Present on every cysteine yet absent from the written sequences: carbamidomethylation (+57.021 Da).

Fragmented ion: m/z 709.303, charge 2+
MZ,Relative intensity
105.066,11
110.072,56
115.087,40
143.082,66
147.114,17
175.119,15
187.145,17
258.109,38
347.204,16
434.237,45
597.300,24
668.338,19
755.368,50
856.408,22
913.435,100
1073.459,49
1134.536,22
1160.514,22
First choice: AADSCGTSAYSTAR, 0.99
Intensity explained: 80% | Cleavages seen: 11 of 13 | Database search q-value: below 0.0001 | From protein: Uncharacterized protein (MXAN_2876, Q1D8D6) | Organism: Myxococcus xanthus | Observed mass: 1416.591 Da
Identified fragments: {"y1 +R": 175.119, "y3 +TA": 347.204, "y4 +S": 434.237, "y5 +Y": 597.300, "y6 +A": 668.338, "y7 +S": 755.368, "y8 +T": 856.408, "y9 +G": 913.435, "y10 +C": 1073.459, "y11 +S": 1160.514, "b2 +AA": 143.082, "b3 +D": 258.109, "a2": 115.087}

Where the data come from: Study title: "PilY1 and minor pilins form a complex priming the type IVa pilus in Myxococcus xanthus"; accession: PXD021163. Sample origin: Myxococcus xanthus DK 1622. Sample conditions: strain: DK1622 derivative. The protease here was trypsin. MS instrument: Q Exactive.